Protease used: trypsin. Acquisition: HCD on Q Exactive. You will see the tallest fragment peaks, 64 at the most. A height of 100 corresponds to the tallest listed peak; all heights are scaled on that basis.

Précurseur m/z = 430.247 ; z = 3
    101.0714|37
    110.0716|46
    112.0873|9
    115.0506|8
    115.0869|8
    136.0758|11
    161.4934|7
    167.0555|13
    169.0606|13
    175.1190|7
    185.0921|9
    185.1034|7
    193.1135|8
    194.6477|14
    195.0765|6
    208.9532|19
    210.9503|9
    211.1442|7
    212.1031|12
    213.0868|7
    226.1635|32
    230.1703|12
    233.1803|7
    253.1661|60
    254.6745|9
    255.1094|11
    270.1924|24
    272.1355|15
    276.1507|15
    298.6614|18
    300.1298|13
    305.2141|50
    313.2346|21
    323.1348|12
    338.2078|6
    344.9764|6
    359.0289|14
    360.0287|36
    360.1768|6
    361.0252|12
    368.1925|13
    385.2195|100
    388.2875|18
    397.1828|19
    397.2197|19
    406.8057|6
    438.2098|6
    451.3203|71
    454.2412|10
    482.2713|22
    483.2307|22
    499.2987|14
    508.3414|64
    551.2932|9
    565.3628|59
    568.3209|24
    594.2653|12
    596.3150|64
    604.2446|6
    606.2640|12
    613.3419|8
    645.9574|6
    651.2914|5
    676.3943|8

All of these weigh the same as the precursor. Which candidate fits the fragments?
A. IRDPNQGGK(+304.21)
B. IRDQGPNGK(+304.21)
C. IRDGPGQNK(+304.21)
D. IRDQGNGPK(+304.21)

A, IRDPNQGGK(+304.21). Matched b and y ions by option: 11 for A, 7 for B, 8 for C and 5 for D.

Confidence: 0.99
Annotation:
- imm. Q, 101.0714
- imm. R-NH3, 112.0873
- int GG, 115.0506
- int DP-CO, 185.0921
- b3^2, 193.1135
- int PN, 212.1031
- int DP, 213.0868
- y1^2, 226.1635
- b2-NH3, 253.1661
- y2^2, 254.6745
- b2, 270.1924
- int RD, 272.1355
- b5^2, 298.6614
- int NQG, 300.1298
- whole tag, 305.2141
- b3-NH3, 368.1925
- b3, 385.2195
- int PNQG, 397.1828
- y1, 451.3203
- b4, 482.2713
- int RDPN, 483.2307
- y2, 508.3414
- y3, 565.3628
- a5, 568.3209
- b5, 596.3150
- y4-NH3, 676.3943